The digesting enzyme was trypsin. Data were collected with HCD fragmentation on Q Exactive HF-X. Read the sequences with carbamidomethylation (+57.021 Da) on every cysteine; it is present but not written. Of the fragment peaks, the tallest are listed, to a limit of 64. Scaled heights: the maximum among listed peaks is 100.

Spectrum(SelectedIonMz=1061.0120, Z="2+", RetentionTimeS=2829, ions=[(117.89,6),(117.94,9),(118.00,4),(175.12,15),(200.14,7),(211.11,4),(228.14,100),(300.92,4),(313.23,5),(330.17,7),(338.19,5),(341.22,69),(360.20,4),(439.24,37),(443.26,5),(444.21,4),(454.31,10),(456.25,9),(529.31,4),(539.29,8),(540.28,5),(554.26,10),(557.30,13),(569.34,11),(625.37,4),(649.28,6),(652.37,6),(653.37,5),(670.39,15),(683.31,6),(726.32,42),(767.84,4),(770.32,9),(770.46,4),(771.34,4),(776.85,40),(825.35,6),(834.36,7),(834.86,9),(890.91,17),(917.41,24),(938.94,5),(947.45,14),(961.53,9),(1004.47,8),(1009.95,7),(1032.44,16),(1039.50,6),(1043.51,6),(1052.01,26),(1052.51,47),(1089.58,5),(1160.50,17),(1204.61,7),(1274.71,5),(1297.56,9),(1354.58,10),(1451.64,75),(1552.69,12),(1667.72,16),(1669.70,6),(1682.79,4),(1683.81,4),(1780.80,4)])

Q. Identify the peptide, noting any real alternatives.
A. INILDTPGHQDFSEDTYR (prob. 99%)

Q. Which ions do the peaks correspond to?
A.
175.12 → y1
200.14 → a2
211.11 → b2-NH3
228.14 → b2
313.23 → a3
330.17 → internal LDT
338.19 → y2
341.22 → b3
439.24 → y3
443.26 → internal ILDT
454.31 → b4
456.25 → internal NILD
554.26 → y4
569.34 → b5
649.28 → y10^2+
652.37 → b6-H2O
653.37 → b6-NH3
670.39 → b6
683.31 → y5
726.32 → y12^2+
767.84 → y13-H2O^2+
776.85 → y13^2+
834.36 → y14^2+
834.86 → y14^2+ isotope
890.91 → y15^2+
917.41 → y7
947.45 → y16^2+
961.53 → b9
1004.47 → y17^2+
1032.44 → y8
1052.01 → parent-H2O^2+
1052.51 → parent-NH3^2+
1089.58 → b10
1160.50 → y9
1204.61 → b11
1297.56 → y10
1354.58 → y11
1451.64 → y12
1552.69 → y13
1667.72 → y14
1682.79 → b15
1683.81 → b15 isotope
1780.80 → y15

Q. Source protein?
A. Peptide chain release factor 3 (prfC, A0A1D2K1X5, Brochothrix thermosphacta), residues 83 to 100.

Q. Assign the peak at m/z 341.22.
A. The ion observed at m/z 341.22 is b3. It represents the first 3 residues (INI), charge 1+.

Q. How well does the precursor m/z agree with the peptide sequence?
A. Theoretical m/z 1060.9978; mass error +13.4 ppm.

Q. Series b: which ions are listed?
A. b2, b3, b4, b5, b6, b9, b10, b11 and b15.